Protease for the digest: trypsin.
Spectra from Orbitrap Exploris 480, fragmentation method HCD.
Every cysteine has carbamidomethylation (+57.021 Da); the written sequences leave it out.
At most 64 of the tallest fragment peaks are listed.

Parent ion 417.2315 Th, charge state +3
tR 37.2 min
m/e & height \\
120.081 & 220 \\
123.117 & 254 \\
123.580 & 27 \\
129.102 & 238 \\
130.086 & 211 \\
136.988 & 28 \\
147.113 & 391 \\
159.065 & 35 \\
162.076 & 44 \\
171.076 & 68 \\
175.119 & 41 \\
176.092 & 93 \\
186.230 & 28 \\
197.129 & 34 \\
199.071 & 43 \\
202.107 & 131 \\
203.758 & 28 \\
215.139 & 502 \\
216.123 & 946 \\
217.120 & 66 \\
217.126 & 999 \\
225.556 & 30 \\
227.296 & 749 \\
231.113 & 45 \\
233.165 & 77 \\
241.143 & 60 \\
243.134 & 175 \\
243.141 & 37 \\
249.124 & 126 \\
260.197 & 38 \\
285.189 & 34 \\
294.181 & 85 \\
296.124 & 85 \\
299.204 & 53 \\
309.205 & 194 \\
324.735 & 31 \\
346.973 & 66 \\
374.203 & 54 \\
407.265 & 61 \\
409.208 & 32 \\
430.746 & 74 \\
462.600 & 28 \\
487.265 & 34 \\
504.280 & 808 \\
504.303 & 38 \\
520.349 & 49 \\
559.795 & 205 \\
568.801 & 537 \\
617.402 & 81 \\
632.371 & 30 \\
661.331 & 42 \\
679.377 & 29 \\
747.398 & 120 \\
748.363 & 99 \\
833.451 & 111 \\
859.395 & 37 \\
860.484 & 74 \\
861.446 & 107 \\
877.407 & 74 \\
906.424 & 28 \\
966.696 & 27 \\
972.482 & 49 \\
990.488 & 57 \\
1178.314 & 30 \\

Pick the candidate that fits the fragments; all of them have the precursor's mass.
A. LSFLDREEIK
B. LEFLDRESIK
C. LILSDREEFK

Choice B, LEFLDRESIK.

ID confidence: high, 99%
Peak assignments: 120.081 = Imm-F, 129.102 = y1-H2O, 130.086 = y1-NH3, 147.113 = y1, 215.139 = a2, 243.134 = b2, 260.197 = y2, 374.203 = y6 2+, 430.746 = y7 2+, 504.280 = y8 2+, 559.795 = y9-H2O 2+, 568.801 = y9 2+, 632.371 = y5, 747.398 = y6, 860.484 = y7, 972.482 = b8-H2O, 990.488 = b8